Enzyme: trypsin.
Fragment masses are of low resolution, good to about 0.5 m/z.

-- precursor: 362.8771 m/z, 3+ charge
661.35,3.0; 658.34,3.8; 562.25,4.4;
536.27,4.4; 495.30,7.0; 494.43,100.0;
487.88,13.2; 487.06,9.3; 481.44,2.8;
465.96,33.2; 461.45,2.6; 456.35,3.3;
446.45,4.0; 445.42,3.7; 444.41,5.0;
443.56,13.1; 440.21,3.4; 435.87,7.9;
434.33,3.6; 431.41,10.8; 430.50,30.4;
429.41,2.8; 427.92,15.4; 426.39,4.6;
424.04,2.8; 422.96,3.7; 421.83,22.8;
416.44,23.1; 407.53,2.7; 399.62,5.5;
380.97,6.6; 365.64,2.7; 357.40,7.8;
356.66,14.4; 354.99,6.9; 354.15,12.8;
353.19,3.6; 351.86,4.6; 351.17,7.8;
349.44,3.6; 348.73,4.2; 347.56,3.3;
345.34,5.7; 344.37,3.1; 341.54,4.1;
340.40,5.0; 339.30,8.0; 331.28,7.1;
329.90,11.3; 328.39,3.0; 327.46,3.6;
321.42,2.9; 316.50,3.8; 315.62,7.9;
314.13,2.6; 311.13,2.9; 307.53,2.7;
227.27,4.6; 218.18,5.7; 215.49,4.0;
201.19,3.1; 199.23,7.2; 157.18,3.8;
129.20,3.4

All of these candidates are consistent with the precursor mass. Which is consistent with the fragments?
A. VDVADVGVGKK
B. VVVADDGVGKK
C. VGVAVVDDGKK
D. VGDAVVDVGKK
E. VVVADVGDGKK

Result: C, VGVAVVDDGKK. In terms of matched b and y ions, the counts are 6 for A, 5 for B, 10 for C, 4 for D and 3 for E.

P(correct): 98%
Annotation:
m/z 157.18: b2
m/z 329.90: y10 3+
m/z 416.44: y8 2+
m/z 426.39: b5
m/z 465.96: y9 2+
m/z 494.43: y10 2+
m/z 562.25: y5
m/z 661.35: y6